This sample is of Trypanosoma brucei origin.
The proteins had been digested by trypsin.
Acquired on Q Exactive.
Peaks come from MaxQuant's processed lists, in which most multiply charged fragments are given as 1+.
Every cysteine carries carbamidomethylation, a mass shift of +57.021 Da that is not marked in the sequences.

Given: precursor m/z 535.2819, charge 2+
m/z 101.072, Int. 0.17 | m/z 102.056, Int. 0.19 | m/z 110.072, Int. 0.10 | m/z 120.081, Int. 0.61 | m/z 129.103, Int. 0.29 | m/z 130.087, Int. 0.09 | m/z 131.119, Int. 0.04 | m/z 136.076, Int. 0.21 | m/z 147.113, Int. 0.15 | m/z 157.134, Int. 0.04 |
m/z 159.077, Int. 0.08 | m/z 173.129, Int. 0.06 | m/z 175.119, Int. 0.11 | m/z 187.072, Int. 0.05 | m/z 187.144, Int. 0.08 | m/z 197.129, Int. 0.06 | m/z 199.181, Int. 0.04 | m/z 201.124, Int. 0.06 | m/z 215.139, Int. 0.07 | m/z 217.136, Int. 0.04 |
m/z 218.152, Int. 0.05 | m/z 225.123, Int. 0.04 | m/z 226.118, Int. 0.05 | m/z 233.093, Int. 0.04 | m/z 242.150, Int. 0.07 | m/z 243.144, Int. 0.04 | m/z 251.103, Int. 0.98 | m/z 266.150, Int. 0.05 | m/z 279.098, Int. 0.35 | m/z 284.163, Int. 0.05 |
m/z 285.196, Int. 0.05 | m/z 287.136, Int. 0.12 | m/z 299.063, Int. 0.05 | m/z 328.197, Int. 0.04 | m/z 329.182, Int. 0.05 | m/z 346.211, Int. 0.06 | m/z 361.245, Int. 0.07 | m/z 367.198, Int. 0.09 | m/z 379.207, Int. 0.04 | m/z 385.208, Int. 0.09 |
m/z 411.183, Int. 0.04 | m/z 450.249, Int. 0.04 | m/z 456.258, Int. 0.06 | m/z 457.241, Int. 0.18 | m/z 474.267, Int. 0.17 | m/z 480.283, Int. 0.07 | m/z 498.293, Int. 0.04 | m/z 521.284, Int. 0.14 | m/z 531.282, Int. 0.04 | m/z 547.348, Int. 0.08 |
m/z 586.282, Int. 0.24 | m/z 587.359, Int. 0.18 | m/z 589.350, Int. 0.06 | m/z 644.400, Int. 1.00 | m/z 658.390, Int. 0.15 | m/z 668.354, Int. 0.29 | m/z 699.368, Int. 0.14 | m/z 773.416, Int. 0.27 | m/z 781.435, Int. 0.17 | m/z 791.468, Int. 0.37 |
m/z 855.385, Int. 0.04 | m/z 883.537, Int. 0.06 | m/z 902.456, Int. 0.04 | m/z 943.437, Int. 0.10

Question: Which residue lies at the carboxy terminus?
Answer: K = lysine.

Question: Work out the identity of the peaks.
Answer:
120.081	F immonium
129.103	y1-H2O
130.087	y1-NH3
136.076	Y immonium
147.113	y1
173.129	internal VT-CO
187.144	internal TI-CO
197.129	internal TI-H2O
201.124	internal VT
215.139	internal TI
251.103	a2
266.150	internal PSV-H2O
279.098	b2
284.163	internal PSV
361.245	y3
385.208	internal PSVT
498.293	internal PSVTI
547.348	y5
644.400	y6
791.468	y7

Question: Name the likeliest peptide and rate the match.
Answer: DYFPSVTIK [near certain, 98%]

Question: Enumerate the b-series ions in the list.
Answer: b2.

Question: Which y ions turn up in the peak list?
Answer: y1, y3, y5, y6 and y7.

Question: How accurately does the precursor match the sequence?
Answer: The computed m/z is 535.2819; the error is therefore +0.1 ppm.

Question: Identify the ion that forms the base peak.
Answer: The m/z 644.400 peak is y6, meaning the last 6 residues (PSVTIK), charge 1+.